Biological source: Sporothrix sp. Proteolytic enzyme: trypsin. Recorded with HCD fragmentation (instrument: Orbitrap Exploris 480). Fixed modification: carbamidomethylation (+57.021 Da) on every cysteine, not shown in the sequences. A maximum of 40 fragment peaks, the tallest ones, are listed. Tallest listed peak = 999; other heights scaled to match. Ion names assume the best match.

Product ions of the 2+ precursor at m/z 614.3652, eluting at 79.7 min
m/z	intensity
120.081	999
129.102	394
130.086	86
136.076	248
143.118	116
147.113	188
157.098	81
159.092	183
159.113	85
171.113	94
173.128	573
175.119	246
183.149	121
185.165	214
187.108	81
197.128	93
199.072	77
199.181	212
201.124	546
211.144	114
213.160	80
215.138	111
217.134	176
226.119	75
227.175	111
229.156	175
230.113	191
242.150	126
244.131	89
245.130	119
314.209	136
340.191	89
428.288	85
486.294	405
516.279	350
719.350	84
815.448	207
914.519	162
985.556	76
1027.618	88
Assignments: 147.113: y_1 +K | 486.294: y_4 +PLE | 815.448: y_7 +DTL | 914.519: y_8 +V | 1027.618: y_9 +L | 201.124: b_2 +SL | 314.209: b_3 +L | 129.102: y_1-H2O | 130.086: y_1-NH3 | 173.128: a_2
Candidates:
- SLLVDTLPLEK | 0.50
- SLLVDTLPIEK | 0.50
I/L variants: identical fragment masses.
Measured neutral mass: 1226.716 Da